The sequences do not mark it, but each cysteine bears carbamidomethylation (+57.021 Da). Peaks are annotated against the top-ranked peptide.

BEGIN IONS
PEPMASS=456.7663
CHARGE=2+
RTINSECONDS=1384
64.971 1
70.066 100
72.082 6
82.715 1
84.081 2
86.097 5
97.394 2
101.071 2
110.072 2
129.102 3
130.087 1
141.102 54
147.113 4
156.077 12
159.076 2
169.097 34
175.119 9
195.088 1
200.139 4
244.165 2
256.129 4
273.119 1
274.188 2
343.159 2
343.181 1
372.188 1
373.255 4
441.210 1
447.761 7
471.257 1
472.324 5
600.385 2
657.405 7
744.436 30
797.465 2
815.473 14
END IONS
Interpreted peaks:
70.066  Imm-P
141.102  a2
169.097  b2
744.436  y7
815.473  y8
175.119  y1
657.405  y6
447.761  precursor-18^2
72.082  Imm-V
472.324  y4
256.129  b3
373.255  y3
600.385  y5
274.188  y2
159.076  internal AS
797.465  y8-18
101.071  Imm-Q
273.119  internal SGQ
372.188  internal SGQV
441.210  b5
Match: PASGQVVVR
Estimated confidence: 0.99
Not ruled out: none
PTMs: none | Calculated mass: 911.5189 Da | Precursor error: -0.9 ppm | Bonds covered: 8 of 8 | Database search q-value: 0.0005 | Source protein: Enoyl reductase (ER) domain-containing protein (PLOB_00011468, A0ABN8QZ56) | Protein positions: 63-71 | Measured neutral mass: 911.518 Da | Order taken from the database: none

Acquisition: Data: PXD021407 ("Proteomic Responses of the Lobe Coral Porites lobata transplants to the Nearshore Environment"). Derived from Porites lobata. Conditions of this sample: material: coral fragment; extract: host S9 post-mitochondrial protein fraction, tryptic digest. Cleavage enzyme: trypsin. Instrument = Q Exactive; fragmentation = HCD.